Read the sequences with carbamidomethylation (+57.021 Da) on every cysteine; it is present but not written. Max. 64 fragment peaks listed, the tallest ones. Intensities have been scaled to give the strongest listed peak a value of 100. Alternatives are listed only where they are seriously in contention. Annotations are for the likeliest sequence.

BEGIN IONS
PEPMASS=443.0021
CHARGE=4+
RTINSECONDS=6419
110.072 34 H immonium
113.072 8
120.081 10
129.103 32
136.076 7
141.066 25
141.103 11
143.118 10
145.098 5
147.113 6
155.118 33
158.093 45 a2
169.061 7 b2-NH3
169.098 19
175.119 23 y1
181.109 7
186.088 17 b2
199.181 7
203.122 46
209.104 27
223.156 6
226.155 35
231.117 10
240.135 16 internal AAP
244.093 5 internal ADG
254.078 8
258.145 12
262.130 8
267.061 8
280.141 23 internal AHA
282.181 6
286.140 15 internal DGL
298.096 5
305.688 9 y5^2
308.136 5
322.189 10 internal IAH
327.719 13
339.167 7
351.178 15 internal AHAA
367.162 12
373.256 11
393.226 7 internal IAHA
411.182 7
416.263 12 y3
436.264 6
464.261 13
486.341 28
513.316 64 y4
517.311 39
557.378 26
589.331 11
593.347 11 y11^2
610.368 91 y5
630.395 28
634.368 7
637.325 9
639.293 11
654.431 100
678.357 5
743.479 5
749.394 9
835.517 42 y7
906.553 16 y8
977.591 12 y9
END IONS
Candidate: NADGLIAHAAPKPPQLR
Estimated confidence: confident, 99%
PTMs: none
Calculated monoisotopic mass: 1767.9744 Da
Bonds covered: 9 of 16
Source protein: Zinc finger protein 629 (ZNF629, Q9UEG4)
Taxon: Homo sapiens
Observed mass: 1767.979 Da

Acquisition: Sample organism: Homo sapiens. Conditions of this sample: strain: HEK293T; material: cells; method: Q Exactive, data-dependent MS/MS. The proteins were cleaved with trypsin. Ion dissociation was performed by HCD.